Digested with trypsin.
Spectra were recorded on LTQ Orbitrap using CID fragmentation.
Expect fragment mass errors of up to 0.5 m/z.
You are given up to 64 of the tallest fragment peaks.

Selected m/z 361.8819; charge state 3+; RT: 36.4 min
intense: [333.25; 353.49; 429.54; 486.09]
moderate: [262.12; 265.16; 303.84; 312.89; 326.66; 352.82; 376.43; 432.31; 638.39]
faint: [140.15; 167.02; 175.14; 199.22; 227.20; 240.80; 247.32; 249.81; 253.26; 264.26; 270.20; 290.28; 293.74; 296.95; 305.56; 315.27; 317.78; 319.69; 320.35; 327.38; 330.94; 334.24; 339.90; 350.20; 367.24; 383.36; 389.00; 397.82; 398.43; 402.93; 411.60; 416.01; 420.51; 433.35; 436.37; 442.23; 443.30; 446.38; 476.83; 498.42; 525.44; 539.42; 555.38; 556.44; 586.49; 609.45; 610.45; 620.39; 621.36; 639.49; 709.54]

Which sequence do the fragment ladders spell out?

The precursor ion (m/z 361.8819, charge 3+) has a neutral mass of 1082.624 Da.

y series from the C-terminal end, starting value H2O + H+ (19.018):
y1 175.14: +156.12 = R
y2 262.12: +86.98 = S
y3 333.25: +71.13 = A
y4 432.31: +99.06 = V
From: last y ion; to: whole peptide (MH+); difference: 651.32 = a gap, left open

The b-ion series, read from the N-terminus, with a start of 1.007 (one proton):
b2 227.20: +226.19 = possibly E + P, or L/I + L/I
b3 383.36: +156.16 = R
b4 498.42: +115.06 = D
b5 555.38: +56.96 = G

The complement of y 432.31 lies 96.95 from b 555.38: P

Partial sequence: [gap 226.19]RDGPVASR.

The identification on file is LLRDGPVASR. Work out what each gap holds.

- LL: calculated 226.168, observed 226.19
Peptide mass: 1082.620 Da (calculated).

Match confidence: 0.99
Interpreted peaks:
* 333.25 = y3
* 429.54 = y8²⁺
* 486.09 = y9²⁺
* 432.31 = y4
* 262.12 = y2
* 326.66 = b6²⁺
* 376.43 = b7²⁺
* 265.16 = y5²⁺
* 199.22 = a2
* 555.38 = b5
* 498.42 = b4
* 433.35 = y4 13C
* 293.74 = y6²⁺
* 227.20 = b2
* 315.27 = y3-H2O
* 383.36 = b3
* 175.14 = y1